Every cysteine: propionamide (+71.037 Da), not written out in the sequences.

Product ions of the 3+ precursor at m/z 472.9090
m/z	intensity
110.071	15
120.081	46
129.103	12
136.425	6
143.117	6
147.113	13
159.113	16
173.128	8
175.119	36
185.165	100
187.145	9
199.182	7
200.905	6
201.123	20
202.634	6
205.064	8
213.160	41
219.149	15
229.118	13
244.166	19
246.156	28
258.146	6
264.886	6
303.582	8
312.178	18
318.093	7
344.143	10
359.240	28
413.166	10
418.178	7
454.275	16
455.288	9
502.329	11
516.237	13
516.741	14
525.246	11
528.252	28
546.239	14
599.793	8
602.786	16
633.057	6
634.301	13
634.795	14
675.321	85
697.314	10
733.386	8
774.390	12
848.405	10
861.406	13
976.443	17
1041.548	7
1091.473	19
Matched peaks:
mz,ion
110.07,imm(H)
120.08,imm(F)
175.12,y1
185.17,a2
201.12,LD-28 internal
213.16,b2
229.12,LD internal
312.18,y2
318.09,DN[Deamidated]S internal
344.14,LDN[Deamidated] internal
528.25,y4
546.24,y9^2
602.79,y10^2
675.32,y5
774.39,y6
976.44,y8
1091.47,y9
Interpretation: IVLDN[Deamidated]SVFSEHR
Probability: 98%
Alternatives: -
Chemical formula: C62H97N17O21; Precursor mass error: +0.5 ppm; Matched intensity: 56%; Bond coverage: 8 of 11; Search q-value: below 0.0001; From protein: Clathrin heavy chain 1 (CLTC, P49951); Position in protein: 1011-1022

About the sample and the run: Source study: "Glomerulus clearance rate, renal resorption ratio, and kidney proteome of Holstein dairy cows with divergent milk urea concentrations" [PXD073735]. Organism of origin: Bos taurus. The sample: strain: German Holstein; material: kidney cortex and medulla; medium: total mixed ration, 15% crude protein. Digestion of the proteins employed trypsin. Instrument for these spectra: Q Exactive HF.